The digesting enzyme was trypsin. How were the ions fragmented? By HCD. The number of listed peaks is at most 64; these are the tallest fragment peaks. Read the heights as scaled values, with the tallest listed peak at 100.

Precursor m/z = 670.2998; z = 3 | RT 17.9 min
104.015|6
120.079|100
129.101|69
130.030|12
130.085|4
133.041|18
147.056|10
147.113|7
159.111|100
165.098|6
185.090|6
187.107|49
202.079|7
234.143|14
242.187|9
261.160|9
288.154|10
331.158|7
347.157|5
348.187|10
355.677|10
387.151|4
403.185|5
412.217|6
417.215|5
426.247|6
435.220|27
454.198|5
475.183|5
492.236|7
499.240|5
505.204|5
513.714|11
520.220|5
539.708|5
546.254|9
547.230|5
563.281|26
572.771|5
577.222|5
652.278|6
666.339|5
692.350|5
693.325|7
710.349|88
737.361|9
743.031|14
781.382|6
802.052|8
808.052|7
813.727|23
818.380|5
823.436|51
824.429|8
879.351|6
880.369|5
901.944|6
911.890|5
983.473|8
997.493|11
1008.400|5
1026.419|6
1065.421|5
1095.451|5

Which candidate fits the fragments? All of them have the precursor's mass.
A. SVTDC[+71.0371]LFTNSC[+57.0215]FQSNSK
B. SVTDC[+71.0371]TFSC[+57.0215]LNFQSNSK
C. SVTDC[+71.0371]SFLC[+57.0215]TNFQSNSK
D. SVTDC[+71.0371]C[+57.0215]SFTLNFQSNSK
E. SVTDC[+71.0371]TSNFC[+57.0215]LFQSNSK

Answer: E
Count of matched b and y ions: 12 for A, 12 for B, 12 for C, 12 for D and 18 for E.

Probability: 0.85
Fragment assignments:
imm. F: 120.08
y1-H2O+: 129.10
y1-NH3+: 130.09
imm. C(cam): 133.04
y1+: 147.11
a2+: 159.11
b2+: 187.11
y2+: 234.14
int. LF: 261.16
b3+: 288.15
y3-NH3+: 331.16
y6-NH3++: 347.16
y3+: 348.19
y6++: 355.68
b4+: 403.19
y7++: 412.22
y4-H2O+: 417.22
y4+: 435.22
y8++: 492.24
y5-NH3+: 546.25
y5+: 563.28
b5+: 577.22
y6-H2O+: 692.35
y6-NH3+: 693.33
y6+: 710.35
y7+: 823.44
b8+: 879.35
y15++: 911.89
y8+: 983.47
b9-H2O+: 1008.40
b9+: 1026.42